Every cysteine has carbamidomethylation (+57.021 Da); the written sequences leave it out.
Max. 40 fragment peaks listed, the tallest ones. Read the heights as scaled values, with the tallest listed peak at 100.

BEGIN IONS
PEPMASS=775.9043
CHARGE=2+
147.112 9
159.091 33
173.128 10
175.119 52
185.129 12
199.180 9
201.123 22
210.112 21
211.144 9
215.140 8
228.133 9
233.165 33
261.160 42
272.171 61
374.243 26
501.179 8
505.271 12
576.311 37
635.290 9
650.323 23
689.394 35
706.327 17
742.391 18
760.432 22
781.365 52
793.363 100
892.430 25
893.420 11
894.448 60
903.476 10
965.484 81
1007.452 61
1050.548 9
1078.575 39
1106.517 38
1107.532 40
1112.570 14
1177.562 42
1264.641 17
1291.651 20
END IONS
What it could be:
  FLLAVDVSASMNQR, probability 99%
Formula: C67H111N19O21S
Monoisotopic mass: 1549.7923 Da
Error: +1.1 ppm
Explained intensity: 39%
Cleavages seen: 9 of 13
From protein: RNA-binding protein RO60 (RO60, P10155)
Location: 371-384
Observed mass: 1549.794 Da
Residues whose order the peaks leave open: F1-L2, S10-Q13
Peak identities:
| m/z | ion |
|---|---|
| 175.119 | y1 |
| 635.290 | y5 |
| 706.327 | y6 |
| 793.363 | y7 |
| 892.430 | y8 |
| 1007.452 | y9 |
| 1106.517 | y10 |
| 1177.562 | y11 |
| 261.160 | b2 |
| 374.243 | b3 |
| 233.165 | a2 |

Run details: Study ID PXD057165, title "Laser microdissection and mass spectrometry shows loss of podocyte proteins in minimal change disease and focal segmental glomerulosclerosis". The material is from Homo sapiens. Observational proteomic study comparing podocyte proteins in laser-microdissected glomeruli from kidney biopsies of adults with minimal change disease and primary focal segmental glomerulosclerosis against membranous nephropathy (proteinuric control) and time-zero kidney transplant biopsies (nonproteinuric control). Each case was processed and analysed separately by label-free LC-MS/MS. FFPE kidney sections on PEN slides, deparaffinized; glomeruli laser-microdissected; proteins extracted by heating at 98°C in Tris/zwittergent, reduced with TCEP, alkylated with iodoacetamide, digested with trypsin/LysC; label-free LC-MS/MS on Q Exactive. Sample conditions: material: kidney glomeruli (laser-microdissected, FFPE biopsy); clinical group: membranous nephropathy. enzyme=trypsin. Spectrometer: Q Exactive.